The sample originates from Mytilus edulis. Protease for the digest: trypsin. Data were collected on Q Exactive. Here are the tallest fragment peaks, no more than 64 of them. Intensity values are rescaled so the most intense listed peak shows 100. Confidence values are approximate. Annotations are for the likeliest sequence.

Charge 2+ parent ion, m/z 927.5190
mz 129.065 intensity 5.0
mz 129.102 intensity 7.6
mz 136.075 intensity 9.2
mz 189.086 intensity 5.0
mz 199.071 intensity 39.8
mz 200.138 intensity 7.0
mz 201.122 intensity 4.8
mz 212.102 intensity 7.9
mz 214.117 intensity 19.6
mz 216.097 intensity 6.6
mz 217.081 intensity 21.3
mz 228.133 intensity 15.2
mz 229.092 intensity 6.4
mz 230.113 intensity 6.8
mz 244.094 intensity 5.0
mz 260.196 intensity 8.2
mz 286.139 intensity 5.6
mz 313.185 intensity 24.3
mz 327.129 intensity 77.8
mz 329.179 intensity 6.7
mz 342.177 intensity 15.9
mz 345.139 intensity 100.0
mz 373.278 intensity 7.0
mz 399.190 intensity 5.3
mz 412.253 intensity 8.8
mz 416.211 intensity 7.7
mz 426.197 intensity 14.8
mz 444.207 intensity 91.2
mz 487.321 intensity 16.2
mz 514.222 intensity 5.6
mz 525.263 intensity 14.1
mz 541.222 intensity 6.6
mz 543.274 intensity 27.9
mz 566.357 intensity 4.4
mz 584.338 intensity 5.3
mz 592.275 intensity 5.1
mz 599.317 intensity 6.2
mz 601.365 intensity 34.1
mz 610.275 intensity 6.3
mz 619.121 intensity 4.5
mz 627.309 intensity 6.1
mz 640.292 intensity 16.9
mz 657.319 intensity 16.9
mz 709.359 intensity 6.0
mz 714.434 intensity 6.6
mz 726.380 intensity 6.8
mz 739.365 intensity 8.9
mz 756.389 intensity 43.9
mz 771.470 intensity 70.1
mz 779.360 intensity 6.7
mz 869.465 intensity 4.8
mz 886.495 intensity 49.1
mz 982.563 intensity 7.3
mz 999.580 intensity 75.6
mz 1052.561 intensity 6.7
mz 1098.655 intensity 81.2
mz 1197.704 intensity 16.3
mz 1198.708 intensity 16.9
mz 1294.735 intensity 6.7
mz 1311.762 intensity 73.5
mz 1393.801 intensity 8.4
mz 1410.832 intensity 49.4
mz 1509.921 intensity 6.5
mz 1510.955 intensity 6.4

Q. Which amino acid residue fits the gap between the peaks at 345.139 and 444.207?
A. Subtraction gives 99.068, which matches the residue mass of valine (V) (99.068).

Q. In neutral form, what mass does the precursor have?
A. By the relation M = (m/z − 1.00728) × 2, M is 1853.023 Da.

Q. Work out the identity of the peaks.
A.
  345.139 b3+
  444.207 b4+
  1098.655 y10+
  327.129 b3-H2O+
  999.580 y9+
  1311.762 y12+
  771.470 y7+
  1410.832 y13+
  886.495 y8+
  756.389 b7+
  199.071 b2-H2O+
  601.365 y5+
  543.274 b5+
  313.185 VVN internal
  217.081 b2+
  214.117 VN internal
  640.292 b6-NH3+
  1198.708 y11+ isotope
  657.319 b6+
  1197.704 y11+
  487.321 y4+
  342.177 INN internal
  228.133 QV internal
  426.197 b4-H2O+
  525.263 b5-H2O+
  739.365 b7-NH3+
  412.253 VVNV internal
  1393.801 y13-NH3+
  260.196 y2+
  212.102 TQ-H2O internal
  416.211 a4+
  129.102 y1-H2O+
  982.563 y9-NH3+
  200.138 QV-CO internal
  373.278 y3+
  230.113 TQ internal
  1294.735 y12-NH3+
  329.179 TQV internal
  229.092 NN internal
  286.139 LDG internal
  584.338 y5-NH3+
  189.086 a2+
  869.465 y8-NH3+

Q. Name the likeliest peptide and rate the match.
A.
#1 DTQVVNVVLDGINNILK: very high, 99%